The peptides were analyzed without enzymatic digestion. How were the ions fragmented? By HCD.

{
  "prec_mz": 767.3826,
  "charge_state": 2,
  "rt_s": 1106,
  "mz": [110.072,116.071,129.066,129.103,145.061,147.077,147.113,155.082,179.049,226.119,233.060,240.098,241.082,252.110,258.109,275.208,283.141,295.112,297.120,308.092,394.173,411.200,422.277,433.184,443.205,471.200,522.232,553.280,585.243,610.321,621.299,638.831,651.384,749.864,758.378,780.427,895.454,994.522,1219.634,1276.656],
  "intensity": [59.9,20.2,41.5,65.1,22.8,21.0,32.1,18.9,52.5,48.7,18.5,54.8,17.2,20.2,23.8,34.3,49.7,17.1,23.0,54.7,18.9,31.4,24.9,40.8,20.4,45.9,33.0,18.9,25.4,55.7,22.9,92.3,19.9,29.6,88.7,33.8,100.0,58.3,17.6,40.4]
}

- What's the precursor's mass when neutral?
  Neutral mass = 2 × (m/z − 1.00728) = 1532.751 Da.

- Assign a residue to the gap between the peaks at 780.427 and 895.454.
  It works out to 115.027, which fits aspartate (D) (residue mass 115.027).

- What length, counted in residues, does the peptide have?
  It has 13 residues.

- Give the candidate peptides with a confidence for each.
  EQGPQVDETQFKK, 99%

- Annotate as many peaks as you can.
  129.103: y1-H2O
147.113: y1
155.082: internal GP
226.119: internal PQ
240.098: b2-H2O
241.082: b2-NH3
258.109: b2
275.208: y2
283.141: internal QGP
297.120: b3-H2O
394.173: b4-H2O
411.200: internal QGPQ
422.277: y3
522.232: b5-H2O
553.280: y9-NH3 2+
610.321: y10 2+
621.299: b6-H2O
638.831: y11 2+
651.384: y5
758.378: parent-H2O 2+
780.427: y6
895.454: y7
994.522: y8
1219.634: y10
1276.656: y11